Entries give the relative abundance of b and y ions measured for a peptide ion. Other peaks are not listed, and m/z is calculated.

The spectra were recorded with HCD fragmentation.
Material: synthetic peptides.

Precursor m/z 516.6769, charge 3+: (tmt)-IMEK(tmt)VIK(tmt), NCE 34
[343.254, 51] <b1+>|[376.276, 77] <y1+>|[473.347, 40] <y4++>|[474.295, 22] <b2+>|[480.801, 36] <b4++>|[489.360, 57] <y2+>|[530.335, 42] <b5++>|[537.868, 21] <y5++>|[586.878, 34] <b6++>|[588.428, 29] <y3+>|
[603.388, 100] <y6++>|[1059.664, 6] <b5+>

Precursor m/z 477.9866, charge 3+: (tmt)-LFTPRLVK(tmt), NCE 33
[238.176, 5] <y2++>|[343.254, 34] <b1+>|[376.276, 100] <y1+>|[421.295, 29] <y5++>|[422.766, 71] <b5++>|[471.819, 10] <y6++>|[475.344, 85] <y2+>|[479.308, 15] <b6++>|[490.323, 49] <b2+>|[528.842, 22] <b7++>|
[545.353, 46] <y7++>|[588.428, 71] <y3+>|[591.370, 78] <b3+>

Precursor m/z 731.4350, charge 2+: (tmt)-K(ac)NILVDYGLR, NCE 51
[175.119, 92] <y1+>|[288.203, 5] <y2+>|[345.224, 12] <y3+>|[400.276, 57] <b1+>|[508.288, 66] <y4+>|[514.319, 100] <b2+>|[623.315, 4] <y5+>|[627.403, 38] <b3+>|[722.383, 2] <y6+>|[740.487, 15] <b4+>|
[835.467, 2] <y7+>|[839.555, 2] <b5+>|[954.582, 6] <b6+>

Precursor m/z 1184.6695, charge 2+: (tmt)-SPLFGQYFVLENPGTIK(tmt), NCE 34
[317.202, 48] <b1+>|[376.276, 56] <y1+>|[414.255, 2] <b2+>|[489.360, 20] <y2+>|[527.339, 27] <b3+>|[590.407, 10] <y3+>|[647.429, 7] <y4+>|[674.407, 29] <b4+>|[731.429, 12] <b5+>|[744.482, 100] <y5+>|
[858.525, 38] <y6+>|[859.488, 30] <b6+>|[987.567, 19] <y7+>|[1022.551, 24] <b7+>|[1026.572, 7] <y16++>|[1100.651, 27] <y8+>|[1169.619, 26] <b8+>|[1199.720, 13] <y9+>|[1268.688, 26] <b9+>|[1346.788, 13] <y10+>|
[1381.772, 14] <b10+>|[1509.851, 8] <y11+>|[1510.814, 15] <b11+>|[1624.857, 12] <b12+>|[1637.910, 2] <y12+>|[1694.932, 5] <y13+>|[1842.000, 1] <y14+>

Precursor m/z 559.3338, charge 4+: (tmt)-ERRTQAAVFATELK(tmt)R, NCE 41
[175.119, 100] <y1+>|[258.161, 32] <b2++>|[266.692, 2] <y2++>|[323.234, 31] <y3++>|[336.211, 6] <b3++>|[359.213, 13] <b1+>|[381.226, 4] <b8+++>|[438.279, 4] <y5++>|[473.798, 5] <y6++>|[486.283, 2] <b6++>|
[521.801, 12] <b7++>|[547.332, 18] <y7++>|[571.336, 23] <b8++>|[574.007, 6] <y13+++>|[596.866, 12] <y8++>|[626.041, 7] <y14+++>|[632.385, 13] <y9++>|[644.870, 18] <b9++>|[667.903, 12] <y10++>|[680.388, 17] <b10++>|
[687.405, 44] <b14+++>|[730.912, 4] <b11++>|[731.933, 4] <y11++>|[782.456, 6] <y12++>|[795.433, 11] <b12++>